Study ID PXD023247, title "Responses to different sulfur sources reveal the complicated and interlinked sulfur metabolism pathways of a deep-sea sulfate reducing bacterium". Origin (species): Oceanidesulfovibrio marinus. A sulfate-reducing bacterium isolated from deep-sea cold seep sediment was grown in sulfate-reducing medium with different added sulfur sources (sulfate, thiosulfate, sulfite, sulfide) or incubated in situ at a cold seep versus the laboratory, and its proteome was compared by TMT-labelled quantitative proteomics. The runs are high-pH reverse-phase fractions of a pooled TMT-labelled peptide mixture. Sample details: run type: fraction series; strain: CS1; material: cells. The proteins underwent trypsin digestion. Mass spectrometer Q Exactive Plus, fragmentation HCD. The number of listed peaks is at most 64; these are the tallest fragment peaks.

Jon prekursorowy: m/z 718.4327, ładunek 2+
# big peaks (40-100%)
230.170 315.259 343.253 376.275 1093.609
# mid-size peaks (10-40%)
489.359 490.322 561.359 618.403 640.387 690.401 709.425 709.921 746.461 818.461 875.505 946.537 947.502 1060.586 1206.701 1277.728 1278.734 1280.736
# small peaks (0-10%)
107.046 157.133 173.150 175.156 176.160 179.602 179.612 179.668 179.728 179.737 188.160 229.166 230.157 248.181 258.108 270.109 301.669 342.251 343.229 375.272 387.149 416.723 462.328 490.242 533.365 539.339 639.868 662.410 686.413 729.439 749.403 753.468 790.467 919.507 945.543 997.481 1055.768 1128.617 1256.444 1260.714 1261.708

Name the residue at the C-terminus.
K, that is, lysine.

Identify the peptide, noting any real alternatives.
- [TMT6plex]-IFAEQEIK[TMT6plex] [confident]

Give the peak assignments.
| m/z | ion |
|---|---|
| 230.17 | whole tag |
| 343.25 | b1 |
| 376.28 | y1 |
| 1093.61 | y7 |
| 315.26 | a1 |
| 489.36 | y2 |
| 490.32 | b2 |
| 947.50 | b6 |
| 690.40 | b4 |
| 561.36 | b3 |
| 946.54 | y6 |
| 746.46 | y4 |
| 618.40 | y3 |
| 709.92 | p-NH3²⁺ |
| 875.51 | y5 |
| 1060.59 | b7 |
| 709.43 | p-H2O²⁺ |
| 818.46 | b5 |
| 729.44 | y4-NH3 |
| 662.41 | a4 |
| 533.37 | a3 |
| 462.33 | a2 |
| 387.15 | int. EQE |
| 258.11 | int. EQ |
| 790.47 | a5 |
| 919.51 | a6 |

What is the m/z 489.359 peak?
m/z 489.359 corresponds to y2, i.e. the last 2 residues (IK), charge 1+.

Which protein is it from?
Acyl-CoA dehydrogenase (E8L03_08910, A0ABX6NEM8), residues 374 to 381; number of other genes with the same peptide: 1.

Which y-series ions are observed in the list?
y1, y2, y3, y4, y5, y6 and y7.

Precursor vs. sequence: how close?
Computed m/z 718.4317, giving +1.4 ppm error.